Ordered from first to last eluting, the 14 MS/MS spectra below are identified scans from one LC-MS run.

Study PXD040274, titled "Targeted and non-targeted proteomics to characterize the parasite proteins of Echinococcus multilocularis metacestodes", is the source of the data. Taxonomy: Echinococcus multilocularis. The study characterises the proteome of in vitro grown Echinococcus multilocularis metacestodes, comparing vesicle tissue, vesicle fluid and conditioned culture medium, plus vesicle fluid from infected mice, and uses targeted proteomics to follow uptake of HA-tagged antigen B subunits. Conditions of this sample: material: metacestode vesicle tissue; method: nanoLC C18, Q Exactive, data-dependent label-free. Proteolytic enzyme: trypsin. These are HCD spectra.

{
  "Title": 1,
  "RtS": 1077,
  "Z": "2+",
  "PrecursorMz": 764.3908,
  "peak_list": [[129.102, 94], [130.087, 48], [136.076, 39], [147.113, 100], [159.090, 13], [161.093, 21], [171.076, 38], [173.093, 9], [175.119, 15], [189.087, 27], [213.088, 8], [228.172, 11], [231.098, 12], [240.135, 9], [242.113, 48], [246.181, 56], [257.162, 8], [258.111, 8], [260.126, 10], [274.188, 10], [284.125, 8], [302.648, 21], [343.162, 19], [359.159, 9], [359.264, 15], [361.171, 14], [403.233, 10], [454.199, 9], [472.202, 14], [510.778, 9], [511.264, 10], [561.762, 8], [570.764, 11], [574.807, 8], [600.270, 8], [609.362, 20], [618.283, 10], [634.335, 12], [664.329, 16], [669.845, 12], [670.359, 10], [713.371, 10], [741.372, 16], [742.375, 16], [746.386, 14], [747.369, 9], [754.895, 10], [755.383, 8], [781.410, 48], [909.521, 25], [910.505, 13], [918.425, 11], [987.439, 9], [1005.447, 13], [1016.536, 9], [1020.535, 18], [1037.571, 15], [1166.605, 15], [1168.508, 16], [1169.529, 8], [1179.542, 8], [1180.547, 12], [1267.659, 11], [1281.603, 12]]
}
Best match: TSATEQKGDSYLVK isolated at M+1
Confidence: 99%
Marked peaks: 147.113 -> y1; 129.102 -> y1-H2O; 246.181 -> y2; 130.087 -> y1-NH3; 781.410 -> y7; 242.113 -> b3-H2O; 136.076 -> immonium Y; 171.076 -> b2-H2O; 189.087 -> b2; 909.521 -> y8; 161.093 -> a2; 609.362 -> y5; 343.162 -> b4-H2O; 1020.535 -> y9-NH3; 1168.508 -> b11; 1166.605 -> y10; 359.264 -> y3; 1037.571 -> y9; 361.171 -> b4; 472.202 -> b5-H2O; 1005.447 -> b10; 669.845 -> y12 2+; 634.335 -> y11 2+; 231.098 -> TE internal; 1281.603 -> b12; 918.425 -> b9; 228.172 -> y2-H2O; 1267.659 -> y11; 260.126 -> b3; 754.895 -> p-H2O 2+; 713.371 -> y13 2+; 618.283 -> b6; 173.093 -> AT internal; 359.159 -> TEQ internal; 510.778 -> y9-NH3 2+; 987.439 -> b10-H2O; 257.162 -> QK internal; 213.088 -> TE-H2O internal; 755.383 -> p-NH3 2+; 600.270 -> b6-H2O; 574.807 -> y10-H2O 2+; 258.111 -> EQ internal

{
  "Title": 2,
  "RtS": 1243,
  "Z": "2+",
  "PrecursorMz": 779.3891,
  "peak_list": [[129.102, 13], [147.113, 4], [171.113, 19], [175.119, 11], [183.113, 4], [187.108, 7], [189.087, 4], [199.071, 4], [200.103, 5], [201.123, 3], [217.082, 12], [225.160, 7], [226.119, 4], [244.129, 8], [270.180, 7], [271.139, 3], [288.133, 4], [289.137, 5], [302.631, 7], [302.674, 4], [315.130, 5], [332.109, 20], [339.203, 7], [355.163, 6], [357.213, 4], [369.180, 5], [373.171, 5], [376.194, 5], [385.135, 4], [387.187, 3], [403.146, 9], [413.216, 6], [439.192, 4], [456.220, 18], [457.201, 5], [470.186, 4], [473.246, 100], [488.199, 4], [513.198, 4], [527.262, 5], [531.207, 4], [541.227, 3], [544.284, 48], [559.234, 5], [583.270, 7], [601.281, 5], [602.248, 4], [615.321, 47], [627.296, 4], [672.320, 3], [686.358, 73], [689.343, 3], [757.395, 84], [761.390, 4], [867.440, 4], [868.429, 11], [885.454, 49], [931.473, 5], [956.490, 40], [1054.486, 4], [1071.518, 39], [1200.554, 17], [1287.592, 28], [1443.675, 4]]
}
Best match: IGVSEDAQAAAAPGGSR isolated at M+1
Confidence: 99%
Marked peaks: 473.246 -> y5; 757.395 -> y9; 686.358 -> y8; 885.454 -> y10; 544.284 -> y6; 615.321 -> y7; 956.490 -> y11; 1071.518 -> y12; 1287.592 -> y14; 332.109 -> SED internal; 171.113 -> b2; 456.220 -> y5-NH3; 1200.554 -> y13; 217.082 -> SE internal; 868.429 -> y10-NH3; 175.119 -> y1; 403.146 -> SEDA internal; 244.129 -> GVS internal; 270.180 -> b3; 187.108 -> VS internal; 583.270 -> b6-H2O; 339.203 -> b4-H2O; 601.281 -> b6; 315.130 -> DAQ internal; 376.194 -> y4; 527.262 -> y6-NH3; 200.103 -> AQ internal; 373.171 -> GVSE internal; 226.119 -> APG internal; 867.440 -> y10-H2O; 199.071 -> SE-H2O internal; 189.087 -> SE-CO internal; 1054.486 -> y12-NH3; 1443.675 -> y16; 357.213 -> b4; 271.139 -> AQA internal; 672.320 -> b7

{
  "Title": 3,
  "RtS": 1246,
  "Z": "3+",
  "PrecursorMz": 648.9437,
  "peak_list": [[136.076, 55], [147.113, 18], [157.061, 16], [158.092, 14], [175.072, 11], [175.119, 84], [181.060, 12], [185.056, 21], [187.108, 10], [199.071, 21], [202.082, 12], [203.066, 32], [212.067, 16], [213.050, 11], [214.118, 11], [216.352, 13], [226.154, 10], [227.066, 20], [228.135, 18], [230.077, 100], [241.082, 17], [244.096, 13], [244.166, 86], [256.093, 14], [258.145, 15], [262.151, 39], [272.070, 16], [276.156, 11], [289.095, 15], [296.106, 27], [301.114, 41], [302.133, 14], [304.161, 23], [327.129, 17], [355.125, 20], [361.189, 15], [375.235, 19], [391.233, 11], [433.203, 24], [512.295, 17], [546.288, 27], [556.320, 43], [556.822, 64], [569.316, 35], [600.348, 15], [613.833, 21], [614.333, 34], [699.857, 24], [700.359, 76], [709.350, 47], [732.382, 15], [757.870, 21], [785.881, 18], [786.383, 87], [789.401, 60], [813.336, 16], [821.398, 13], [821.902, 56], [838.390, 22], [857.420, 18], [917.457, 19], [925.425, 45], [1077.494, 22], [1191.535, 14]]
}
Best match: SDVQC[+57.0215]YNC[+57.0215]QGYGHISR isolated at M+1
Confidence: 99%
Marked peaks: 175.119 -> y1; 789.401 -> y7; 136.076 -> immonium Y; 262.151 -> y2; 569.316 -> y5; 203.066 -> b2; 1077.494 -> y9; 185.056 -> b2-H2O; 917.457 -> y8; 375.235 -> y3; 512.295 -> y4; 813.336 -> y13-NH3 2+; 732.382 -> y6; 1191.535 -> y10; 158.092 -> y1-NH3; 302.133 -> b3; 175.072 -> a2; 276.156 -> y5-H2O 2+

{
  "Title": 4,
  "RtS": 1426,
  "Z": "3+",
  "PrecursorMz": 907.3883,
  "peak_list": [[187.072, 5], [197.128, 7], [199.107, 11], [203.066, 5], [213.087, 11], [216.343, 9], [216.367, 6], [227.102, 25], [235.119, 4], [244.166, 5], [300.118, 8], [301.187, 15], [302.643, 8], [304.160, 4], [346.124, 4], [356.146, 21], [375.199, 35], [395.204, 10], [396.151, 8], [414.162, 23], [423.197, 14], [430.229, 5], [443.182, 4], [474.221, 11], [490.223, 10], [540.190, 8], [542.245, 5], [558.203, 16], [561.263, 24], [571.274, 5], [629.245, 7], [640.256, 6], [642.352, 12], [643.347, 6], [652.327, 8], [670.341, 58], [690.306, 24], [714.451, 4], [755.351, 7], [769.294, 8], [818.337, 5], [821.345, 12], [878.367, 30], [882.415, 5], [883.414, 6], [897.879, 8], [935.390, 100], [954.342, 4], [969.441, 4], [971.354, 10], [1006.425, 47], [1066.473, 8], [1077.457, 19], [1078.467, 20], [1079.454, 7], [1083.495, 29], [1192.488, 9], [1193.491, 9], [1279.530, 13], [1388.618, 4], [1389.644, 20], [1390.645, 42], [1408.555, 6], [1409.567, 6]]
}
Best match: KTDEPVPDSNPEESDAAGGMEADAER isolated at M+3
Confidence: 99%
Marked peaks: 935.390 -> y9; 670.341 -> b6; 1006.425 -> y10; 375.199 -> y3; 878.367 -> y8; 1083.495 -> b10; 227.102 -> EP internal; 690.306 -> y6; 561.263 -> y5; 414.162 -> PDSN internal; 356.146 -> PEE internal; 1078.467 -> y11 isotope; 1077.457 -> y11; 558.203 -> PEESD internal; 1279.530 -> y13; 821.345 -> y7; 213.087 -> PD internal; 199.107 -> EP-CO internal; 474.221 -> b4; 490.223 -> y4; 1193.491 -> y12 isotope; 1192.488 -> y12; 300.118 -> PDS internal; 1066.473 -> b10-NH3; 652.327 -> b6-H2O; 769.294 -> y15 2+; 197.128 -> PV internal; 629.245 -> PEESDA internal; 1409.567 -> y14 isotope; 1408.555 -> y14; 640.256 -> y13 2+; 883.414 -> b8 isotope; 882.415 -> b8; 187.072 -> DA internal; 203.066 -> DS internal; 571.274 -> b5; 542.245 -> b10 2+; 969.441 -> b9; 346.124 -> TDE internal; 304.160 -> y2

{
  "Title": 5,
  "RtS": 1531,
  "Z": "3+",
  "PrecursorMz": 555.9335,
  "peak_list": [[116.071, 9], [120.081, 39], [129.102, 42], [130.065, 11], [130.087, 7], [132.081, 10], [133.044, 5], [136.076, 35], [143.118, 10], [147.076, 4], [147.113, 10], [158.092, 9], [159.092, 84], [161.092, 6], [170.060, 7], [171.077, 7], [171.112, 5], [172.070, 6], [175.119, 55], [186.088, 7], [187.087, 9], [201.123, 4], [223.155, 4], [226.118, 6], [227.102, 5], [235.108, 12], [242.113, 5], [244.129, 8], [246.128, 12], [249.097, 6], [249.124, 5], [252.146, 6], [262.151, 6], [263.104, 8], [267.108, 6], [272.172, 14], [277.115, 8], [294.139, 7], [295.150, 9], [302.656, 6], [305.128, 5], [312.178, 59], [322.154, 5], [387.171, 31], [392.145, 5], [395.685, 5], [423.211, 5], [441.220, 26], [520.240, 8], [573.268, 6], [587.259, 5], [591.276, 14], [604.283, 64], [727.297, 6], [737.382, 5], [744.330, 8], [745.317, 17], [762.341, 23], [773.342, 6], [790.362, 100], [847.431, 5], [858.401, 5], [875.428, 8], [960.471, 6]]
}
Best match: KDFEANGIWYEHR isolated at M+1
Confidence: 99%
Marked peaks: 790.362 -> y5; 159.092 -> immonium W; 604.283 -> y4; 312.178 -> y2; 175.119 -> y1; 120.081 -> immonium F; 136.076 -> immonium Y; 387.171 -> y5-NH3 2+; 441.220 -> y3; 762.341 -> b7; 745.317 -> b7-NH3; 591.276 -> b5; 235.108 -> DF-CO internal; 143.118 -> GI-CO internal; 295.150 -> y2-NH3; 158.092 -> y1-NH3; 520.240 -> b4; 875.428 -> b8; 263.104 -> DF internal; 244.129 -> b2; 744.330 -> b7-H2O; 186.088 -> AN internal; 960.471 -> y7; 249.097 -> EH-H2O internal; 773.342 -> y5-NH3; 267.108 -> EH internal; 172.070 -> NG internal; 226.118 -> b2-H2O; 395.685 -> y5 2+; 423.211 -> y3-H2O; 858.401 -> b8-NH3; 227.102 -> b2-NH3; 587.259 -> y4-NH3; 847.431 -> a8; 392.145 -> DFE internal; 171.112 -> GI internal

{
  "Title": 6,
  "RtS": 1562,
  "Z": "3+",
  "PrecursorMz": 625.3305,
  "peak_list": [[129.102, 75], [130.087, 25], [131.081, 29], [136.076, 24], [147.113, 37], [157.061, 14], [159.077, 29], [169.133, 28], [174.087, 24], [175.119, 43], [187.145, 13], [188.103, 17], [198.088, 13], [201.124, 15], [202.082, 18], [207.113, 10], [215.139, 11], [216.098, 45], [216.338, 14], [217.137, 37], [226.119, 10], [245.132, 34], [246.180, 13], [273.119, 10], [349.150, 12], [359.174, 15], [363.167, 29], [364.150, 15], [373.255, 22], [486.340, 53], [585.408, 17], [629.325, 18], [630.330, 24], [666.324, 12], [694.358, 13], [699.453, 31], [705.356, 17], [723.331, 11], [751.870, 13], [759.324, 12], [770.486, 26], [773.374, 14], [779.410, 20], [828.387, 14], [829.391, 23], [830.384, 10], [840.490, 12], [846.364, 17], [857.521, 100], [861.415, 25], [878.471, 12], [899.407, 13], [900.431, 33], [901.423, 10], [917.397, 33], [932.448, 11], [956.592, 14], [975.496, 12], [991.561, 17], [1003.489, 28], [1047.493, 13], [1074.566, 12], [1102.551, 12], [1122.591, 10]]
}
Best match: ASGGSDKENAVSANVLVVR isolated at M+1
Confidence: 99%
Marked peaks: 857.521 -> y8; 486.340 -> y4; 216.098 -> b3; 175.119 -> y1; 917.397 -> b10; 699.453 -> y6; 131.081 -> a2; 159.077 -> b2; 770.486 -> y7; 373.255 -> y3; 202.082 -> SGG internal; 585.408 -> y5; 188.103 -> a3; 846.364 -> b9; 956.592 -> y9; 198.088 -> b3-H2O; 840.490 -> y8-NH3; 273.119 -> b4

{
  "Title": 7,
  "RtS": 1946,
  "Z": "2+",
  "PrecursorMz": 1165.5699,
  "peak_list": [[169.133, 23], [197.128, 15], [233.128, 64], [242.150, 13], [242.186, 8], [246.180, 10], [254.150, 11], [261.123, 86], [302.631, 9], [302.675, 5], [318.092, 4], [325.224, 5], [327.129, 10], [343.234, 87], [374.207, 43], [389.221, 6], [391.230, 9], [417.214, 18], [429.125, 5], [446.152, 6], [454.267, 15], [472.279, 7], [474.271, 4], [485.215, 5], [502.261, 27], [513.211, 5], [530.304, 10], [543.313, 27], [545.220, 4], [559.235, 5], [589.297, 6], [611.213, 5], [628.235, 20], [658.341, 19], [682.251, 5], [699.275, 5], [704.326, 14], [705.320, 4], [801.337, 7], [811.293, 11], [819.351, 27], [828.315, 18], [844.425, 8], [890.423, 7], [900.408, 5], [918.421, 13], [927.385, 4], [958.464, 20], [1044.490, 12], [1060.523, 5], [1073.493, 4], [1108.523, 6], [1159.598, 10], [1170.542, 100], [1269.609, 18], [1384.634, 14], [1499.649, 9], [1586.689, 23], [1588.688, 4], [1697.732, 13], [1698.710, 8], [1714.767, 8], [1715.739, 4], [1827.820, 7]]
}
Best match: IKPYLQSDDVPDNWDAEPVK isolated at M+1
Confidence: 99%
Marked peaks: 1170.542 -> y10; 343.234 -> y3; 261.123 -> PY internal; 233.128 -> PY-CO internal; 374.207 -> PYL internal; 543.313 -> y5; 1586.689 -> y14; 169.133 -> VP-CO internal; 628.235 -> PDNWD internal; 958.464 -> y8; 658.341 -> y6; 1269.609 -> y11; 197.128 -> VP internal; 454.267 -> y4-H2O; 704.326 -> PYLQSD internal; 1384.634 -> y12; 1697.732 -> y15-NH3; 242.150 -> LQ internal; 1044.490 -> y18 2+; 1159.598 -> b10; 327.129 -> PDN internal; 246.180 -> y2; 1499.649 -> y13; 844.425 -> y7; 1714.767 -> y15; 242.186 -> b2; 472.279 -> y4; 1827.820 -> y16; 1108.523 -> y19 2+; 589.297 -> PYLQS internal; 389.221 -> KPY internal; 446.152 -> QSDD internal; 1060.523 -> b9; 325.224 -> y3-H2O; 513.211 -> PDNW internal; 699.275 -> PDNWDA internal; 1073.493 -> y9; 318.092 -> SDD internal

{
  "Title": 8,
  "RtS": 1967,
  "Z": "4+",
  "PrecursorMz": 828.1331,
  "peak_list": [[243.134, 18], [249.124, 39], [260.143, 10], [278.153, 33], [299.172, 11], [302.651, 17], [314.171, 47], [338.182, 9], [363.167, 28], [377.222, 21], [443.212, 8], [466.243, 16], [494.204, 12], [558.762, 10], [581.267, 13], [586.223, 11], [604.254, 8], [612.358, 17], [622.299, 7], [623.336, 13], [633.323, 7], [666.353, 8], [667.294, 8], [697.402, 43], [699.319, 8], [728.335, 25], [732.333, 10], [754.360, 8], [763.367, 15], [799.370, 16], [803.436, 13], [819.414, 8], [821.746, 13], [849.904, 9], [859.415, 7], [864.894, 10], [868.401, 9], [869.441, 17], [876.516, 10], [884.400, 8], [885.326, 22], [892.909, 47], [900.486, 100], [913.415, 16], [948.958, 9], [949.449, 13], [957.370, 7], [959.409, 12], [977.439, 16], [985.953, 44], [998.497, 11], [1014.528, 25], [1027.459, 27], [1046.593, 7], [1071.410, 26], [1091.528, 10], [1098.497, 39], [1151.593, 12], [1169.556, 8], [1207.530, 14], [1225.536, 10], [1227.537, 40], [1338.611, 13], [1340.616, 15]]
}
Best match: TFNMKPGSTC[+57.0215]TIWGSDSDATHNPPETVVMK isolated at M+1
Confidence: 90%
Marked peaks: 900.486 -> y8; 892.909 -> y17 2+; 985.953 -> y18 2+; 249.124 -> b2; 278.153 -> y2; 363.167 -> b3; 1014.528 -> y9; 377.222 -> y3; 302.651 -> b5-H2O 2+; 977.439 -> y18-NH3 2+; 763.367 -> y14 2+; 1207.530 -> b11-H2O; 1338.611 -> b12; 803.436 -> y7; 623.336 -> PPETVV internal; 1151.593 -> y10; 494.204 -> b4; 1225.536 -> b11; 260.143 -> y2-H2O; 884.400 -> y17-NH3 2+; 754.360 -> y14-H2O 2+; 622.299 -> b5

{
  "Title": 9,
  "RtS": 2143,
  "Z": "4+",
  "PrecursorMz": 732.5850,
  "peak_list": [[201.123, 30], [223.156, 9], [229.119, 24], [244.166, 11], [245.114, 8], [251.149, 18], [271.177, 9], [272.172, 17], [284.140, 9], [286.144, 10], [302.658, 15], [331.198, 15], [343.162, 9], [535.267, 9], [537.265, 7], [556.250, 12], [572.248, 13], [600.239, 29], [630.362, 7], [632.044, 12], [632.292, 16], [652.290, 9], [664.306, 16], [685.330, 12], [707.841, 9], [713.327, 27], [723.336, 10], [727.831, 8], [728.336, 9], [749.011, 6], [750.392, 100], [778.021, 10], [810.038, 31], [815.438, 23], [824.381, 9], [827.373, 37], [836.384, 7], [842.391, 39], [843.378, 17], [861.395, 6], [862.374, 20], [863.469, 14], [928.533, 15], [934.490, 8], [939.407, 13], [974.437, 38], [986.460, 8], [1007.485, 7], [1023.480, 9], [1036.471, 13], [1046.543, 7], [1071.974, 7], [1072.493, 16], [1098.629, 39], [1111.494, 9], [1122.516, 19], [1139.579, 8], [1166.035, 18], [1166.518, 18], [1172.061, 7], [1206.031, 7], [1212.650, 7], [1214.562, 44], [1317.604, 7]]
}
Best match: LDDGPPSTATC[+57.0215]TREEALHFYETMQR isolated at M+2
Confidence: 99%
Marked peaks: 1214.562 -> y20 2+; 842.391 -> y21 3+; 974.437 -> y7; 827.373 -> y6; 810.038 -> y20 3+; 201.123 -> a2; 229.119 -> b2; 1122.516 -> y18 2+; 1166.035 -> y19 2+; 664.306 -> y5; 1036.471 -> y16 2+; 556.250 -> y8 2+; 1111.494 -> y8; 535.267 -> y4; 727.831 -> p-NH3 4+; 1206.031 -> y20-NH3 2+; 836.384 -> b9-H2O; 1071.974 -> y17 2+; 861.395 -> y22 3+

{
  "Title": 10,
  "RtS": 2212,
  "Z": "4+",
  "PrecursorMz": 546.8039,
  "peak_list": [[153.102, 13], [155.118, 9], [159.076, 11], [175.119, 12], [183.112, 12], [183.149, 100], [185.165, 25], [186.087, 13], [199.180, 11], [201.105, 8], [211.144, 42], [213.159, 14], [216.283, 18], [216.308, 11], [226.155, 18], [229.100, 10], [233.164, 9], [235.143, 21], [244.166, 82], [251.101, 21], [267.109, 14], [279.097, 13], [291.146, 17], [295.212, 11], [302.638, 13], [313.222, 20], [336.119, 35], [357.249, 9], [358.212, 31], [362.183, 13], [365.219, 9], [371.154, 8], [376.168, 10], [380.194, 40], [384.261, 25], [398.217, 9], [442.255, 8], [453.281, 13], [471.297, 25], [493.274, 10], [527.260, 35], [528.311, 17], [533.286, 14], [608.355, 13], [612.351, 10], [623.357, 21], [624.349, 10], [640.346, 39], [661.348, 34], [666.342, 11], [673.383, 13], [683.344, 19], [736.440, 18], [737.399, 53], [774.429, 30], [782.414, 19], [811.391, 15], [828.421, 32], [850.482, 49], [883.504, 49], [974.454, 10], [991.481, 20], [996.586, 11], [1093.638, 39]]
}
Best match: KAIASGQGDYVPIFLHEIPK isolated at M+1
Confidence: 99%
Marked peaks: 244.166 -> y2; 737.399 -> PIFLHE internal; 883.504 -> y7; 380.194 -> LHE internal; 1093.638 -> y9; 527.260 -> FLHE internal; 336.119 -> GDY internal; 828.421 -> b9; 358.212 -> PIF internal; 471.297 -> b5; 384.261 -> b4; 623.357 -> y5; 313.222 -> b3; 991.481 -> b10; 736.440 -> y6; 226.155 -> y2-H2O; 528.311 -> b6; 811.391 -> b9-NH3; 608.355 -> PIFLH internal; 362.183 -> LHE-H2O internal; 453.281 -> b5-H2O; 183.112 -> b2-NH3; 295.212 -> b3-H2O; 996.586 -> y8; 974.454 -> b10-NH3; 493.274 -> LHEI internal; 398.217 -> FLH internal; 365.219 -> y9 3+; 357.249 -> y3; 442.255 -> y7 2+

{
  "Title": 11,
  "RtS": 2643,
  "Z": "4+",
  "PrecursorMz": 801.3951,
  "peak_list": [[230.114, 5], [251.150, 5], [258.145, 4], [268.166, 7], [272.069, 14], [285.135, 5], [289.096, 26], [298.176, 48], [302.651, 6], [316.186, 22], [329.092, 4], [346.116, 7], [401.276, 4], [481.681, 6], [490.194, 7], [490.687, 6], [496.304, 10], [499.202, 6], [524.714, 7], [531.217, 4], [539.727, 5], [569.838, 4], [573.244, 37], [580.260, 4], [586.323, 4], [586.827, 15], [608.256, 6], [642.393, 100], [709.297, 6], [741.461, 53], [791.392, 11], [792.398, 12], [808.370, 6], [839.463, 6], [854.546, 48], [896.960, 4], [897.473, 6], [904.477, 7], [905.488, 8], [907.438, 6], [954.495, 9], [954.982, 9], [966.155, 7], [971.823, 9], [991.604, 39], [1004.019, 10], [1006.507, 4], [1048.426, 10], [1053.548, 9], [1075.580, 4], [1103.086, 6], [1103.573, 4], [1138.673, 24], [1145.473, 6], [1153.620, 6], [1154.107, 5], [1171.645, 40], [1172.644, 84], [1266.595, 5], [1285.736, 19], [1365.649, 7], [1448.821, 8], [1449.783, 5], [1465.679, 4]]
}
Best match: C[+57.0215]QGGNNAGHTVVVDDTQYFFHLVPSGIIR isolated at M+1
Confidence: 98%
Marked peaks: 642.393 -> y6; 741.461 -> y7; 854.546 -> y8; 991.604 -> y9; 289.096 -> b2; 1138.673 -> y10; 1285.736 -> y11; 272.069 -> b2-NH3; 1004.019 -> y17 2+; 496.304 -> y9 2+; 1053.548 -> y18 2+; 954.495 -> y16 2+; 971.823 -> y27 3+; 1448.821 -> y12; 346.116 -> b3; 490.194 -> b10-H2O 2+; 1103.086 -> y19 2+; 839.463 -> y14 2+; 499.202 -> b10 2+; 490.687 -> b10-NH3 2+; 1153.620 -> y20 2+; 251.150 -> HL internal; 539.727 -> b11-H2O 2+; 230.114 -> TQ internal; 285.135 -> FH internal; 896.960 -> y15 2+; 569.838 -> y10 2+; 258.145 -> SGI internal; 329.092 -> b3-NH3

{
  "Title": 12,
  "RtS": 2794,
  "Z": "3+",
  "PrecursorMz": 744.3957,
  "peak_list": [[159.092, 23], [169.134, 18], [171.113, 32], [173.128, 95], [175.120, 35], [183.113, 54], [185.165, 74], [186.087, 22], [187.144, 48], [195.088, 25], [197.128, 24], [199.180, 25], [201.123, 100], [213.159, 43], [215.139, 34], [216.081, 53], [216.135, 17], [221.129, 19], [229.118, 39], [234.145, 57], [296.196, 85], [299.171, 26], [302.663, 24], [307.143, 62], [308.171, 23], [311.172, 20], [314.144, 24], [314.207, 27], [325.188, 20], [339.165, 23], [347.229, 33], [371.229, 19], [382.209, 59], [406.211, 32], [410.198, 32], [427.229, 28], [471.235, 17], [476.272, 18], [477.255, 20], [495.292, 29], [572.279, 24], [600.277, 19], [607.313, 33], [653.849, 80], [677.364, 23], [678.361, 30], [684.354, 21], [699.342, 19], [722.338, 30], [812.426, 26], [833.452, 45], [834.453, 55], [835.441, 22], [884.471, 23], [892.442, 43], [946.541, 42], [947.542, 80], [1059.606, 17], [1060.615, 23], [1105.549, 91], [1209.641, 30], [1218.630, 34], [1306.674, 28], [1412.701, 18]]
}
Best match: VTIVEYLGHIGGVGIDMEISK isolated at M+1
Confidence: 99%
Marked peaks: 201.123 -> b2; 173.128 -> a2; 1105.549 -> y11; 296.196 -> b3-H2O; 234.145 -> y2; 183.113 -> b2-H2O; 892.442 -> y8; 1218.630 -> y12; 347.229 -> y3; 607.313 -> y5; 678.361 -> y13 2+; 722.338 -> y6; 314.207 -> b3; 308.171 -> LGH internal; 476.272 -> y4; 216.135 -> y2-H2O; 471.235 -> YLGH internal

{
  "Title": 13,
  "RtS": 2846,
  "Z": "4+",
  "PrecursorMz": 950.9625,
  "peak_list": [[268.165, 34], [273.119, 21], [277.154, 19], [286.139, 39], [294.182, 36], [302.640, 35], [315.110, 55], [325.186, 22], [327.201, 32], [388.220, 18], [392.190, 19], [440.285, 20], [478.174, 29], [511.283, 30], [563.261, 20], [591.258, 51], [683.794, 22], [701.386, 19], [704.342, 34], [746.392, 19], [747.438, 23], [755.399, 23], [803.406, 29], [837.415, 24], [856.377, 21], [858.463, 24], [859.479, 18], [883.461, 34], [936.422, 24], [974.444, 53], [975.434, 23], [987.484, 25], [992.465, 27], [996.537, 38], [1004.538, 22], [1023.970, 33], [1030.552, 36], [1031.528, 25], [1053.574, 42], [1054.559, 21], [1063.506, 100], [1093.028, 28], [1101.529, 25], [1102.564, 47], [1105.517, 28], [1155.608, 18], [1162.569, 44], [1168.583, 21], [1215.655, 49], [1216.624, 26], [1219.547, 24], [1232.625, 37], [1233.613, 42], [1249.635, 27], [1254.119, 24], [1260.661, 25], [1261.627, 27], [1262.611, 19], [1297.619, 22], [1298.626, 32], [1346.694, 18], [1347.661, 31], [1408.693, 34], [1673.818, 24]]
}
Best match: VHHELNQFC[+57.0215]SSHTLQEVYIDLFDQIDENLKK isolated at M+1
Confidence: 90%
Marked peaks: 974.444 -> b16 2+; 1102.564 -> y9; 1232.625 -> y10-NH3; 1023.970 -> b17 2+; 1105.517 -> b18 2+; 1249.635 -> y10; 987.484 -> b8-H2O; 1219.547 -> b20 2+; 746.392 -> y6; 859.479 -> y7

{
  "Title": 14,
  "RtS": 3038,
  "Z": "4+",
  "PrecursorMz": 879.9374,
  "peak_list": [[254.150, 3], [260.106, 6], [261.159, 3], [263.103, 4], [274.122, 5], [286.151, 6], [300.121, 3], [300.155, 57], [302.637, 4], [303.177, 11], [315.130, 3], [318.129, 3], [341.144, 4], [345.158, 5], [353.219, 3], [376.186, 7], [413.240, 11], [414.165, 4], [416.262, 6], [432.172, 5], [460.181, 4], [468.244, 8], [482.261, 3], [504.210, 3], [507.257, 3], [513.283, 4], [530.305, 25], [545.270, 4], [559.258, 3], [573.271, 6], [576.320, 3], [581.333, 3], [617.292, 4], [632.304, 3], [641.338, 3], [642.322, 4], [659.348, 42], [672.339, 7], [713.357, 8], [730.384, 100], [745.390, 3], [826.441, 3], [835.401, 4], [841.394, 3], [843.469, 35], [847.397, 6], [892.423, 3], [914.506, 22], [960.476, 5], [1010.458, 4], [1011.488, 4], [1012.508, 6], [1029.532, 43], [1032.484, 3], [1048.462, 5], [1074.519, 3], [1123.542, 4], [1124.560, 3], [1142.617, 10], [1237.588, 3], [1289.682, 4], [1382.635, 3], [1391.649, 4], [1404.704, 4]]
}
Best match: DLALC[+57.0215]VYGSAKPDQYLNTTDFLDAIAENLQR isolated at M+2
Confidence: 98%
Marked peaks: 730.384 -> y6; 300.155 -> b3; 1029.532 -> y9; 659.348 -> y5; 843.469 -> y7; 530.305 -> y4; 914.506 -> y8; 303.177 -> y2; 413.240 -> b4; 1142.617 -> y10; 713.357 -> y6-NH3; 672.339 -> b6; 376.186 -> DFL internal; 573.271 -> b5; 416.262 -> y3; 1012.508 -> y9-NH3; 260.106 -> C[+57.0215]V internal; 286.151 -> y2-NH3; 432.172 -> NTTD internal; 345.158 -> ALC[+57.0215] internal; 274.122 -> LC[+57.0215] internal; 642.322 -> y5-NH3; 341.144 -> PDQ internal; 835.401 -> b7; 617.292 -> PDQYL internal; 1289.682 -> y11; 513.283 -> y4-NH3; 263.103 -> DF internal; 1404.704 -> y12; 1032.484 -> b10-H2O; 504.210 -> PDQY internal; 315.130 -> AEN internal; 261.159 -> FL internal; 826.441 -> y7-NH3; 641.338 -> y5-H2O; 841.394 -> b15 2+; 300.121 -> TTD-H2O internal; 318.129 -> TTD internal; 892.423 -> b8